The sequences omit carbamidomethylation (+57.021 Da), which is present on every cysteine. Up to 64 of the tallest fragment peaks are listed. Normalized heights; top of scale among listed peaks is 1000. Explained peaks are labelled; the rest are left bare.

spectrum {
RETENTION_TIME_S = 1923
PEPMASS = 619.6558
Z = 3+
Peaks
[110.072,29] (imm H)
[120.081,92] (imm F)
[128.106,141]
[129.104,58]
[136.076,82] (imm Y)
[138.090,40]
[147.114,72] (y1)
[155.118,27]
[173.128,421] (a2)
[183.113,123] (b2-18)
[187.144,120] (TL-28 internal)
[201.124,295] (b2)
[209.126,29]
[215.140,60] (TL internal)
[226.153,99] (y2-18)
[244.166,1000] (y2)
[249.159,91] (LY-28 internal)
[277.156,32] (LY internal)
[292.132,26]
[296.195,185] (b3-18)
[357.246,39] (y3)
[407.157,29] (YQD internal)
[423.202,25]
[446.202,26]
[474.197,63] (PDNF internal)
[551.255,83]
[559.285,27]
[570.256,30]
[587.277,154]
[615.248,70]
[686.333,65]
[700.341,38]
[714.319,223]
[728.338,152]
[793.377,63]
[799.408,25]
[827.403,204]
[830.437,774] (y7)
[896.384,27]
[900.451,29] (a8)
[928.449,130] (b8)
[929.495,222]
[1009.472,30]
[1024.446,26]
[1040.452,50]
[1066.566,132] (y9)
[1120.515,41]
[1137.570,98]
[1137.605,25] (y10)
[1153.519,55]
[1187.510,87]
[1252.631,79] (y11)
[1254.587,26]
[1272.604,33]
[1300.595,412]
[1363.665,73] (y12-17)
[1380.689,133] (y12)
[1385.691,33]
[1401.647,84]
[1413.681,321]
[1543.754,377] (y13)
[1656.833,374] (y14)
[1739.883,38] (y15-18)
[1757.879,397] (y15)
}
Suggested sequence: VTLYQDAHVPDNFIPK
Confidence: confident, 99%
Modified residues: none | Mass error: -0.7 ppm | Explained intensity: 64% | Cleavages seen: 12 of 15 | Neutral mass: 1855.946 Da | Residues the ladder does not order: P10-F13

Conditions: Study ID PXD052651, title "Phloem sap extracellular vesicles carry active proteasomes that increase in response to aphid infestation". Species of origin: Cucumis melo var. momordica. Recorded for this sample: material: phloem sap extracellular vesicles. Protease used: trypsin. Instrument of acquisition: TripleTOF 5600.